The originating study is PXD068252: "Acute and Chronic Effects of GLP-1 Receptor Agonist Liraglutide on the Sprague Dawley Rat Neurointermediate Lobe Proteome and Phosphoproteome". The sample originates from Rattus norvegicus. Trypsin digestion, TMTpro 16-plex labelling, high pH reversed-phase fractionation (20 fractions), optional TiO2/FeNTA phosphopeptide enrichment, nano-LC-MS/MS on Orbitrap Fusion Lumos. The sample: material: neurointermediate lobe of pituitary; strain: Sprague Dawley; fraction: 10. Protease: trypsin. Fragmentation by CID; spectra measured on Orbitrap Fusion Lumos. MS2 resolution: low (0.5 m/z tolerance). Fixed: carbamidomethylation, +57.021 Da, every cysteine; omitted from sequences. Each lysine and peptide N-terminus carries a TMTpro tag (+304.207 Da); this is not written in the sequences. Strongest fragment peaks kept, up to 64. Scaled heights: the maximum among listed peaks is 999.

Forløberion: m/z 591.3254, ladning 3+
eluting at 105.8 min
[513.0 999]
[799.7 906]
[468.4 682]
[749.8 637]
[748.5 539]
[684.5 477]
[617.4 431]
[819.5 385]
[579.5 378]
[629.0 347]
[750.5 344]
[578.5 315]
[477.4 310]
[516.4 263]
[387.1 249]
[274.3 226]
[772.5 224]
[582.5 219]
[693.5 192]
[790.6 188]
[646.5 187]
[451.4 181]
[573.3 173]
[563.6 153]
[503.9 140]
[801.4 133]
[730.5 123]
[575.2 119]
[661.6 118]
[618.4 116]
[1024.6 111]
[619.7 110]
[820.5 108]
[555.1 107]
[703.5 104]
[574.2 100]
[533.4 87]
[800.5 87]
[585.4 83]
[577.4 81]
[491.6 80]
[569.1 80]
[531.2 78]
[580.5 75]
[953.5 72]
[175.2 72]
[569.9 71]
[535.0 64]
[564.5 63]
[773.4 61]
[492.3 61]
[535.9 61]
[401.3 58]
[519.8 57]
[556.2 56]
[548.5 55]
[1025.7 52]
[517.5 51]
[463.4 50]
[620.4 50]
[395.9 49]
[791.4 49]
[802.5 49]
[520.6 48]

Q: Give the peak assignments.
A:
175.2 y1
274.3 y2
401.3 y7-H2O^2
468.4 b6-H2O^2
477.4 b6^2
491.6 y8^2
503.9 b7-H2O^2
513.0 b7^2
516.4 y4
517.5 y4+i
533.4 b2
578.5 b8^2
585.4 parent-H2O^3
617.4 y5
629.0 b9^2
646.5 b3
684.5 b10-H2O^2
693.5 b10^2
703.5 b4
730.5 y6-H2O
748.5 y6
749.8 b11^2
772.5 b5-H2O
773.4 b5-H2O+i
790.6 b5
791.4 b5+i
799.7 b12^2
801.4 y7-H2O
819.5 y7
820.5 y7+i
953.5 b6
1024.6 b7
1025.7 b7+i

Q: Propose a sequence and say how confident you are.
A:
1. DLIGSYAMTELVR [near certain, 99%]

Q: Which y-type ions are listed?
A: y1, y2, y4, y5, y6, y7 and y8.